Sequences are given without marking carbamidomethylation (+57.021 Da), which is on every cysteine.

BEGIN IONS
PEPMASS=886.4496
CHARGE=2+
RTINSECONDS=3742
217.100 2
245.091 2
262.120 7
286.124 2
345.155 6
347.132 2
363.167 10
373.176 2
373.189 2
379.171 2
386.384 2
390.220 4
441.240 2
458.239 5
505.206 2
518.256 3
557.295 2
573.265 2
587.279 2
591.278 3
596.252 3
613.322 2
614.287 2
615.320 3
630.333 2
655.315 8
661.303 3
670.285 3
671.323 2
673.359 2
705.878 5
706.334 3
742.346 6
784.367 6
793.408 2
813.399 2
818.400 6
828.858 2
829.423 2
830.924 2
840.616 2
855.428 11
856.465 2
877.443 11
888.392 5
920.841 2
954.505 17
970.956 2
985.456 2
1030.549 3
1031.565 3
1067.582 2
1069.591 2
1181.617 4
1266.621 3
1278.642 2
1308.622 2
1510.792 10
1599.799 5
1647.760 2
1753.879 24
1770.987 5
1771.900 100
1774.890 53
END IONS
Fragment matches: 518.256 -> y(4) | 655.315 -> y(5) +H | 742.346 -> y(6) +S | 855.428 -> y(7) +L | 954.505 -> y(8) +V | 1067.582 -> y(9) +I | 1181.617 -> y(10) +N | 1510.792 -> y(13) +TID | 829.423 -> y(14)++ +F | 262.120 -> b(2) +NF | 363.167 -> b(3) +T | 591.278 -> b(5) +ID | 818.400 -> b(7) +NI | 1030.549 -> b(9) +VL | 813.399 -> b(14)++ | 1278.642 -> y(11)-H2O | 245.091 -> b(2)-NH3 | 345.155 -> b(3)-H2O | 458.239 -> b(4)-H2O | 573.265 -> b(5)-H2O | 877.443 -> prec-H2O++ | 1771.900 -> prec
Best match: NFTIDNIVLSHENQK
Est. probability: 0.99
PTMs: none | Calculated monoisotopic mass: 1770.8901 Da | Share of listed intensity explained: 55% | Bonds covered: 11 of 14 | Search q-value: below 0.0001 | Neutral mass: 1770.885 Da

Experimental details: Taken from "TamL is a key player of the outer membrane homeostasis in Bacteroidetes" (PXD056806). The specimen is from Flavobacterium johnsoniae. The sample: medium: CYE medium. Digestion of the proteins employed trypsin. The instrument was timsTOF Pro.